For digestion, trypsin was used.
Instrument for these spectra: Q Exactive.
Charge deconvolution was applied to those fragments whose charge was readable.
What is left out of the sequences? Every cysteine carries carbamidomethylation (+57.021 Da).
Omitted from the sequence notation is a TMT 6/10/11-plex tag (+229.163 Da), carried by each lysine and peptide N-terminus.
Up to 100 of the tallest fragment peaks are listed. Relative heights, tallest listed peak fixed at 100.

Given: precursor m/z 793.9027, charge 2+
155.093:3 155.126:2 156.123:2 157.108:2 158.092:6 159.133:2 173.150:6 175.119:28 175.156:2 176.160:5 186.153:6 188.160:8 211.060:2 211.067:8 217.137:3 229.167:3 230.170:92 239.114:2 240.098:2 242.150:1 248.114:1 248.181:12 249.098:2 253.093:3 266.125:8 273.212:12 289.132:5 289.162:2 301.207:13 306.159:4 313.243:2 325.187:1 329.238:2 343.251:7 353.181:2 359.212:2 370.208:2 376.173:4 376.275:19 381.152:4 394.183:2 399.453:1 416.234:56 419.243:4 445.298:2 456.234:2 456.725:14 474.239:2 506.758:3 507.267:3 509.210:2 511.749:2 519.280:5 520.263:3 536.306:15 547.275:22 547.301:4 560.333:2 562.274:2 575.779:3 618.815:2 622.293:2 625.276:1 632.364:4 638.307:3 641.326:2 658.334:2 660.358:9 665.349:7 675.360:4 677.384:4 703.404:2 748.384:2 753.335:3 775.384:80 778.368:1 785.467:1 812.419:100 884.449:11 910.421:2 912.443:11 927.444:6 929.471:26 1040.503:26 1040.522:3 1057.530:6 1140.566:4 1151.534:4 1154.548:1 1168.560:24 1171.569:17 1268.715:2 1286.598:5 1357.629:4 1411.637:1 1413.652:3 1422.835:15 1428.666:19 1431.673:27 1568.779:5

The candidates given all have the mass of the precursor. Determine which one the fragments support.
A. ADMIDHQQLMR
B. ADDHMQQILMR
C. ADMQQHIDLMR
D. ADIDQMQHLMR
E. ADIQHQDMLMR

Option A. The counts of b and y ions that match are 20 for A, 9 for B, 11 for C, 9 for D and 9 for E.

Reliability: high
Interpreted peaks: 812.419 -> y6 | 230.170 -> intact tag | 775.384 -> b5 | 416.234 -> b2 | 175.119 -> y1 | 1040.503 -> b7 | 1168.560 -> b8 | 547.275 -> b3 | 1171.569 -> y9 | 456.725 -> b6^2+ | 301.207 -> b1 | 273.212 -> a1 | 884.449 -> a6 | 912.443 -> b6 | 660.358 -> b4 | 266.125 -> internal HQ | 158.092 -> y1-NH3 | 927.444 -> y7 | 1286.598 -> y10 | 519.280 -> a3 | 289.132 -> y2-NH3 | 306.159 -> y2 | 1140.566 -> a8 | 1151.534 -> b8-NH3 | 632.364 -> a4 | 547.301 -> y4 | 419.243 -> y3 | 381.152 -> internal DHQ | 675.360 -> y5 | 1040.522 -> y8 | 575.779 -> b8-H2O^2+ | 507.267 -> internal HQQL | 253.093 -> internal DH | 658.334 -> y5-NH3 | 509.210 -> internal DHQQ | 394.183 -> internal HQQ | 370.208 -> internal QQL | 511.749 -> b7-H2O^2+ | 157.108 -> y1-H2O | 910.421 -> y7-NH3 | 641.326 -> b9^2+ | 1154.548 -> y9-NH3 | 242.150 -> internal QL